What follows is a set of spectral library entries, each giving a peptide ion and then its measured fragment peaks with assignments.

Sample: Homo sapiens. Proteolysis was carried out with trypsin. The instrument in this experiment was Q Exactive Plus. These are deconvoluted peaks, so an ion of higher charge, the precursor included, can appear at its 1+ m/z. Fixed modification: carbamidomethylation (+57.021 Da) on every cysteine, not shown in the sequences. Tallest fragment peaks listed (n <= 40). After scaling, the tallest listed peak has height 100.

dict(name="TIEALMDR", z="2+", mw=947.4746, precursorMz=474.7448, m_z=[101.071, 104.053, 110.071, 120.081, 129.102, 130.086, 136.076, 142.123, 143.118, 147.113, 169.134, 173.129, 175.119, 187.144, 215.139, 289.188, 290.146, 344.180, 414.235, 421.189, 432.255, 459.291, 466.263, 534.271, 570.325, 587.352, 597.820, 605.308, 630.357, 639.833, 716.337, 734.335, 816.392, 827.459, 1052.563, 1123.602], i=[7, 4, 4, 10, 5, 2, 5, 2, 3, 4, 2, 2, 10, 100, 20, 1, 2, 2, 2, 5, 3, 5, 2, 5, 2, 3, 3, 18, 2, 2, 3, 62, 3, 1, 2, 6], label=["", "immonium M", "", "", "", "", "", "", "", "", "", "", "y1", "a2", "b2", "", "y2", "b3", "", "y3", "", "", "", "y4", "", "", "", "y5", "", "", "y6-H2O", "", "", "", "", ""])
Confidence: 99%

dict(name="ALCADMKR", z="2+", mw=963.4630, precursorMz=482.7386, m_z=[129.102, 131.081, 133.043, 159.077, 175.119, 212.074, 218.060, 229.100, 255.115, 274.121, 276.166, 283.111, 300.137, 302.117, 317.127, 319.107, 328.133, 329.193, 345.159, 366.196, 373.153, 416.197, 428.232, 473.731, 489.224, 549.282, 588.293, 603.293, 620.318, 645.314, 689.309, 802.420, 805.344, 819.451, 862.433, 876.406, 893.433, 919.451, 947.442, 964.470], i=[3, 7, 10, 4, 6, 4, 2, 47, 1, 1, 12, 3, 3, 18, 3, 2, 6, 8, 19, 2, 1, 5, 2, 2, 14, 22, 5, 1, 100, 20, 2, 1, 28, 5, 3, 2, 32, 2, 6, 90], label=["", "", "immonium C(cam)", "", "y1", "", "", "", "", "", "", "", "", "", "", "", "", "", "b3", "", "", "b4", "", "prec-H2O++", "", "y4", "", "y5-NH3", "y5", "", "", "", "", "", "", "y7-NH3", "y7", "", "", "prec"])
Confidence: 95%

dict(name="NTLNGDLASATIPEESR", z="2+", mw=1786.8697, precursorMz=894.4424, m_z=[175.119, 188.103, 198.087, 216.098, 262.151, 311.171, 329.182, 391.194, 443.224, 500.245, 597.263, 598.250, 615.273, 617.288, 634.698, 693.329, 710.338, 711.329, 728.354, 730.371, 754.374, 765.340, 782.366, 799.389, 831.422, 869.398, 902.457, 939.459, 989.489, 1040.489, 1060.525, 1135.561, 1153.569, 1173.606, 1288.641, 1289.624, 1345.657, 1459.700, 1770.838, 1786.813], i=[3, 5, 3, 15, 5, 6, 6, 3, 3, 2, 2, 5, 6, 100, 2, 2, 3, 5, 4, 10, 2, 3, 7, 3, 20, 2, 16, 3, 44, 6, 35, 2, 5, 15, 5, 3, 21, 25, 6, 80], label=["y1", "a2", "b2-H2O", "b2", "y2", "b3-H2O", "b3", "y3", "b4", "b5", "b6-H2O", "b6-NH3", "b6", "y5", "", "", "", "b7-NH3", "b7", "y6", "", "", "b8-NH3", "b8", "y7", "b9-NH3", "y8", "b10-H2O", "y9", "", "y10", "", "", "y11", "y12", "", "y13", "y14", "", ""])
Confidence: 99%

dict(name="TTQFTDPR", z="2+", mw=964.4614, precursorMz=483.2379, m_z=[101.071, 102.055, 116.071, 120.081, 129.102, 130.086, 131.081, 136.076, 145.097, 147.113, 158.688, 159.076, 159.091, 161.092, 173.093, 175.108, 175.120, 189.087, 203.103, 207.112, 210.025, 240.134, 258.144, 262.150, 272.172, 275.208, 434.204, 447.229, 478.225, 549.313, 549.766, 562.256, 620.343, 635.309, 694.314, 763.370, 777.339, 788.176, 947.399, 1211.611], i=[13, 19, 5, 10, 44, 11, 12, 12, 21, 13, 5, 12, 5, 12, 15, 5, 20, 13, 8, 6, 26, 13, 5, 8, 100, 5, 5, 11, 13, 10, 7, 16, 5, 12, 54, 10, 44, 5, 17, 18], label=["immonium Q", "", "", "immonium F", "", "", "", "", "", "", "", "", "", "", "", "a2", "y1", "", "b2", "", "", "", "", "", "y2", "", "", "", "b4", "", "", "b5-NH3", "", "y5", "b6", "y6", "", "", "", ""])
Confidence: 98%